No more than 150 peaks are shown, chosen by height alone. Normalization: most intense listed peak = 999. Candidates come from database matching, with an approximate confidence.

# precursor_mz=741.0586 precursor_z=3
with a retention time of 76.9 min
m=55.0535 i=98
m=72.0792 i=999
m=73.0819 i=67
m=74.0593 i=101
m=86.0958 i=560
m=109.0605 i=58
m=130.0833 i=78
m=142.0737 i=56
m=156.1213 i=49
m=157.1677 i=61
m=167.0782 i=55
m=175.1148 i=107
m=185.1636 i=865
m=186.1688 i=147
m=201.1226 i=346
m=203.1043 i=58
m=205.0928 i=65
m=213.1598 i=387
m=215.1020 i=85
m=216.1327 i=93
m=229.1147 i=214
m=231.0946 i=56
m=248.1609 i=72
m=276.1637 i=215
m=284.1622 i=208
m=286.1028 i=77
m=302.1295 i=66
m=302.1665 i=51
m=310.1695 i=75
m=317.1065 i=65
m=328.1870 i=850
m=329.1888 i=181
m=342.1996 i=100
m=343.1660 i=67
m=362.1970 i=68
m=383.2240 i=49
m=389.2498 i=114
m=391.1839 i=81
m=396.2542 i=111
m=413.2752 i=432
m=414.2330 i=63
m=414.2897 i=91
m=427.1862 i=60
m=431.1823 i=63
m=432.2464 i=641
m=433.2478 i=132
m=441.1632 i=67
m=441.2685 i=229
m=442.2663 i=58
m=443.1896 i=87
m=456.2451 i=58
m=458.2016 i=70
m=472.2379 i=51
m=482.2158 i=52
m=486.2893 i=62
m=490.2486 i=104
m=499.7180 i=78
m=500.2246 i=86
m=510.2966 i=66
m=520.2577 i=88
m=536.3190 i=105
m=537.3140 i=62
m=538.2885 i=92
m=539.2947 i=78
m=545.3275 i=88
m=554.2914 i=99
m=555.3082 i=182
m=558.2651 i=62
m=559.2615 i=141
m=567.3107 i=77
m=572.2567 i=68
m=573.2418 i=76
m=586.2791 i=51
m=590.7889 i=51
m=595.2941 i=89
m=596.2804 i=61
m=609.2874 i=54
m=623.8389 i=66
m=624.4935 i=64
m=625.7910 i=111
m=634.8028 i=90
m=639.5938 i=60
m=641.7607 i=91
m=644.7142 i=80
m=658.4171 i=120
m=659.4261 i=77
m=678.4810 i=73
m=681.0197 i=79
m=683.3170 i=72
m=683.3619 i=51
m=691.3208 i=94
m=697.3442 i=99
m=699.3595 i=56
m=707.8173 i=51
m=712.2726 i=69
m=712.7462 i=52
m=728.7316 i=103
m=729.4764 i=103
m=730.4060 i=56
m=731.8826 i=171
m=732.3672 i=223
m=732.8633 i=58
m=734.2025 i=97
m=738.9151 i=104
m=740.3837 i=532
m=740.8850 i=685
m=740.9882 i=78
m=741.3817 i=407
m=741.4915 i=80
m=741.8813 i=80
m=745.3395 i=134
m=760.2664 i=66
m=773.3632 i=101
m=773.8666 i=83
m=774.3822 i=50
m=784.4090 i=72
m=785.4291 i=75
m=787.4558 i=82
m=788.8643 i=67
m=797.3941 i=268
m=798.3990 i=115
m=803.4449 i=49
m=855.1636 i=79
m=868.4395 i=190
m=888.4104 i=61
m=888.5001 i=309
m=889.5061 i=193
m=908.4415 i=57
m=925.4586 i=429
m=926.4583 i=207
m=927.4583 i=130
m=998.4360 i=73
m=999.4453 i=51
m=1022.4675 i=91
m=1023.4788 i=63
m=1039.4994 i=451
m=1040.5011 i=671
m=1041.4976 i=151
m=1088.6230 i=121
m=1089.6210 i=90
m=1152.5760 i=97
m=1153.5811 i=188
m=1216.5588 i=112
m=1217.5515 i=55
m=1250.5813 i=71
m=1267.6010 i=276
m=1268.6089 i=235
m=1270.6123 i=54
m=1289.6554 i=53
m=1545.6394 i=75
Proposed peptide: VDTDSNISTTVTVTEILPSTK (high)
Formula: C94H161N23O38
Theoretical neutral mass: 2220.1373 Da
Precursor mass error: +7.5 ppm
Intensity explained: 20%
Bonds covered: 11 of 20
Protein match: Mitochondrial outer membrane protein porin 2 (L484_009397, W9RIY9)
Observed mass: 2220.154 Da
Order taken from the database: V1-D2, T3-D4, S5-I7, S8-V11, T12-V13, P18-S19
Marked peaks:
72.0792: imm. V
73.0819: imm. V+i
74.0593: y1(2+)
86.0958: imm. L/I
215.1020: b2
248.1609: y2
414.2330: y4-18
431.1823: b4
432.2464: y4
433.2478: y4+i
545.3275: y5
658.4171: y6
659.4261: y6+i
730.4060: y14-17(2+)
738.9151: y14(2+)
745.3395: b7
787.4558: y7
888.5001: y8
889.5061: y8+i
1088.6230: y10
1089.6210: y10+i
1216.5588: b12-18
1217.5515: b12-18+i
Likely co-fragmented peptide: VLDINGATC[Carbamidomethyl]FLTR/2 at m/z 740.38, with b2 213.1598, b3 328.1870, y3 389.2498, b4 441.2685, y4 536.3190, y6 797.3941, y7 868.4395, y8 925.4586, y9 1039.4994

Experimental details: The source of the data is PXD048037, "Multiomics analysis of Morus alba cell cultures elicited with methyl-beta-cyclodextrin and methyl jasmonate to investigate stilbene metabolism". The analysed material came from Morus alba. Conditions of this sample: material: suspension culture cells; extract: total protein, phenol extraction, tryptic digest. Protease used: trypsin. Note that the data were acquired on 6550 iFunnel Q-TOF LC/MS with CID fragmentation.